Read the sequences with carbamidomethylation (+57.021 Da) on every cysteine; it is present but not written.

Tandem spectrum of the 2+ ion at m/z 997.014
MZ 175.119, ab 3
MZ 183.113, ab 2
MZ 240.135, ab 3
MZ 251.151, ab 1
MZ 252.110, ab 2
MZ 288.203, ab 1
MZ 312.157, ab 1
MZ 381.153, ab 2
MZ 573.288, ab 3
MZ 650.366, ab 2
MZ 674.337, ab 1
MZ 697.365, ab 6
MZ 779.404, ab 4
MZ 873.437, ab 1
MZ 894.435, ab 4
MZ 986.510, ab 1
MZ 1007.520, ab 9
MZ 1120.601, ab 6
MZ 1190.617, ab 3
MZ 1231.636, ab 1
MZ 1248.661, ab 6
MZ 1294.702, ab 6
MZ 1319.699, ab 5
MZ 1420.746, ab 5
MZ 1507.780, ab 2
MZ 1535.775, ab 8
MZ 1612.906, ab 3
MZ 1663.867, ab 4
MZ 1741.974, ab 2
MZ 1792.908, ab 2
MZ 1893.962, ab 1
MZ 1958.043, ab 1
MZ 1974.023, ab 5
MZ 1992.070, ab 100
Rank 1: VTEKDTAQILDEAAFSVR
P(correct): 0.99
PTMs: none
Molecular formula: C86H141N23O31
Calculated monoisotopic mass: 1992.0164 Da
Cleavages seen: 13 of 17
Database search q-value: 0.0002
Stretches of unproven order: A13-V17
Fragment annotation:
MZ 175.119, ab 3, ann y1
MZ 183.113, ab 2, ann b2-18
MZ 240.135, ab 3, ann ?
MZ 251.151, ab 1, ann ?
MZ 252.110, ab 2, ann ?
MZ 288.203, ab 1, ann ?
MZ 312.157, ab 1, ann b3-18
MZ 381.153, ab 2, ann ?
MZ 573.288, ab 3, ann b5
MZ 650.366, ab 2, ann y6
MZ 674.337, ab 1, ann b6
MZ 697.365, ab 6, ann ?
MZ 779.404, ab 4, ann y7
MZ 873.437, ab 1, ann b8
MZ 894.435, ab 4, ann y8
MZ 986.510, ab 1, ann b9
MZ 1007.520, ab 9, ann y9
MZ 1120.601, ab 6, ann y10
MZ 1190.617, ab 3, ann ?
MZ 1231.636, ab 1, ann y11-17
MZ 1248.661, ab 6, ann y11
MZ 1294.702, ab 6, ann ?
MZ 1319.699, ab 5, ann y12
MZ 1420.746, ab 5, ann y13
MZ 1507.780, ab 2, ann ?
MZ 1535.775, ab 8, ann y14
MZ 1612.906, ab 3, ann ?
MZ 1663.867, ab 4, ann y15
MZ 1741.974, ab 2, ann ?
MZ 1792.908, ab 2, ann y16
MZ 1893.962, ab 1, ann y17
MZ 1958.043, ab 1, ann ?
MZ 1974.023, ab 5, ann ?
MZ 1992.070, ab 100, ann ?

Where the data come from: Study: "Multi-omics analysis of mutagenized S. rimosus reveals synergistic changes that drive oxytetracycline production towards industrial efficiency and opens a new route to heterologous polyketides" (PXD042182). In terms of species, the sample is from Streptomyces rimosus subsp. rimosus. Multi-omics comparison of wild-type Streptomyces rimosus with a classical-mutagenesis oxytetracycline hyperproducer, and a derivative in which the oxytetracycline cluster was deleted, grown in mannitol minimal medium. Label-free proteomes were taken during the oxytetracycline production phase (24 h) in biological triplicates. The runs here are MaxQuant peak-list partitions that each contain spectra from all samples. The sample: material: cells. Proteins were subjected to digestion with trypsin. Instrument = Q Exactive HF. Peaks come from MaxQuant's processed lists, in which most multiply charged fragments are given as 1+.